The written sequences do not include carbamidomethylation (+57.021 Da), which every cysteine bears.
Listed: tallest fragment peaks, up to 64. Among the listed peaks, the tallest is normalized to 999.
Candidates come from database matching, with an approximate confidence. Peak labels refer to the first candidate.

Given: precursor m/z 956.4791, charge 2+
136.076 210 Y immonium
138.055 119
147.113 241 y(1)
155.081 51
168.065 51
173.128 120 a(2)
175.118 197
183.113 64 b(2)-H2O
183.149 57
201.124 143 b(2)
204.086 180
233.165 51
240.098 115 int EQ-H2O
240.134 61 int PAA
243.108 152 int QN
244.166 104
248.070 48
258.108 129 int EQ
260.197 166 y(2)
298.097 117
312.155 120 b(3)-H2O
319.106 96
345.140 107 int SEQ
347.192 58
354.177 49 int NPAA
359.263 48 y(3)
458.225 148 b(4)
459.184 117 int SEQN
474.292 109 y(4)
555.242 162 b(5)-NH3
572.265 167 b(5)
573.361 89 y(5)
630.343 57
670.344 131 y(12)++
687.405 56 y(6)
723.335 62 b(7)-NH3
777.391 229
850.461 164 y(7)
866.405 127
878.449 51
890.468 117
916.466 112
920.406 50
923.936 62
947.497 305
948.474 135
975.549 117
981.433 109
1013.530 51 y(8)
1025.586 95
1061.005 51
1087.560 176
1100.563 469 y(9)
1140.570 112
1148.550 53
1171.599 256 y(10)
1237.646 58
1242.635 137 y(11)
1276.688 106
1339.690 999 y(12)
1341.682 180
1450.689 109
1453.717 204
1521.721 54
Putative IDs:
- LSEQNPAASYYNVDVLK with an M+1 precursor: 90%
Mods: none | Chemical formula: C85H131N21O29 | Theoretical neutral mass: 1909.9422 Da | Intensity explained: 56% | Bond coverage: 14 of 16 | Source protein: F-BAR domain only protein 2 (FCHO2, Q0JRZ9) | Species: Homo sapiens | Observed mass: 1910.944 Da (M+1 peak)

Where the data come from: Sample species: Homo sapiens. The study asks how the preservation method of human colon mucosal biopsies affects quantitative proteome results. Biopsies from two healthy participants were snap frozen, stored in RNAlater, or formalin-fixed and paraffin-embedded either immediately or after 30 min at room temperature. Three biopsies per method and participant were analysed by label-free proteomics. Sample details: material: colon mucosal biopsy (sigmoid colon); clinical group: healthy; treatment: snap frozen; time: 0 min before stabilization; method: label-free nanoLC-MS/MS, Q Exactive Plus, positive HCD. The enzyme used for digestion was trypsin. How were the ions fragmented? By HCD.